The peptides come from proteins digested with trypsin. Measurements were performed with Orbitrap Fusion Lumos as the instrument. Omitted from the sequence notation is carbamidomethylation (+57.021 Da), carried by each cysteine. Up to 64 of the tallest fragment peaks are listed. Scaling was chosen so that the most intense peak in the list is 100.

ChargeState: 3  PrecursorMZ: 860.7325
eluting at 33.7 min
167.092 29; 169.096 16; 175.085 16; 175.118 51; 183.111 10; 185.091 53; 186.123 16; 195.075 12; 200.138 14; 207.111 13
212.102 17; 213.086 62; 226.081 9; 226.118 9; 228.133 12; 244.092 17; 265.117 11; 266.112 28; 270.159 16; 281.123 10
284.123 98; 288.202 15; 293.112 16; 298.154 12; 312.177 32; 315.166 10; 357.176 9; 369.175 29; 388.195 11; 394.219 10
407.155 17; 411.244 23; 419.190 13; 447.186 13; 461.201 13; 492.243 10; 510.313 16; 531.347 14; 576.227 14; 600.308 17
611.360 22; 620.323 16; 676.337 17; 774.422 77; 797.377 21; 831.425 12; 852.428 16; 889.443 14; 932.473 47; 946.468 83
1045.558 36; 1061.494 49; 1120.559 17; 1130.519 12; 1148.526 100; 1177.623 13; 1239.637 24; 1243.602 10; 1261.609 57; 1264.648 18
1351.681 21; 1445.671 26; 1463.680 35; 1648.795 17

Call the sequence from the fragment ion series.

Precursor m/z 860.7325, charge 3+, neutral mass 2579.176 Da.

Start at 19.018 (water plus a proton) and follow the y series from the C-terminus:
y1 175.118: +156.100 = R
y2 312.177: +137.059 = H
y3 411.244: +99.067 = V
y4 510.313: +99.069 = V
y5 611.360: +101.047 = T
y6 774.422: +163.062 = Y
y7 889.443: +115.021 = D
y8 946.468: +57.025 = G
y9 1061.494: +115.026 = D
y10 1148.526: +87.032 = S
y11 1261.609: +113.083 = L/I
y ion 1463.680: +202.071 = tentatively A + M, or D + S, order unknown
y ion 1648.795: +185.115 = tentatively G + K, order unknown
Going from the last y ion to the whole peptide (MH+): 931.39 = a gap, left open

Start at 1.007 (a proton) and follow the b series from the N-terminus:
b2 213.086: +212.079 = tentatively D + P, order unknown
b3 284.123: +71.037 = A
b4 447.186: +163.063 = Y
b5 576.227: +129.041 = E

Across the two ladders, b 576.227 to the complement of y 1648.795: 356.17 = a gap, left open

The steps fix [212.079]AYE[356.17][185.115][202.071]LSDGDYTVVHR, where a mass stands for residues that they leave open. L stands for leucine or isoleucine, which have the same mass.

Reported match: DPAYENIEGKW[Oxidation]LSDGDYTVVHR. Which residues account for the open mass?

Gap 212.079 -> DP (212.080)
Gap 356.17 -> NIE (356.170)
Gap 185.115 -> GK (185.116)
Gap 202.071 -> W[Oxidation] (202.074)
Its calculated mass is 2579.193 Da, and the precursor gives 2579.176.

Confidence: probable, 90%
Fragment annotation: 169.096: PA internal | 175.118: y1 | 185.091: a2 | 186.123: GK internal | 195.075: b2-H2O | 200.138: NI-CO internal | 213.086: b2 | 226.081: EN-H2O internal | 228.133: NI internal | 244.092: EN internal | 265.117: YT internal | 266.112: b3-H2O | 284.123: b3 | 293.112: YE internal | 312.177: y2 | 315.166: EGK internal | 357.176: ENI internal | 388.195: GKW[Oxidation] internal | 394.219: y3-NH3 | 407.155: YEN internal | 411.244: y3 | 419.190: a4 | 447.186: b4 | 461.201: PAYE internal | 510.313: y4 | 576.227: b5 | 611.360: y5 | 774.422: y6 | 889.443: y7 | 946.468: y8 | 1061.494: y9 | 1130.519: y10-H2O | 1148.526: y10 | 1243.602: y11-H2O | 1261.609: y11 | 1445.671: y12-H2O | 1463.680: y12 | 1648.795: y14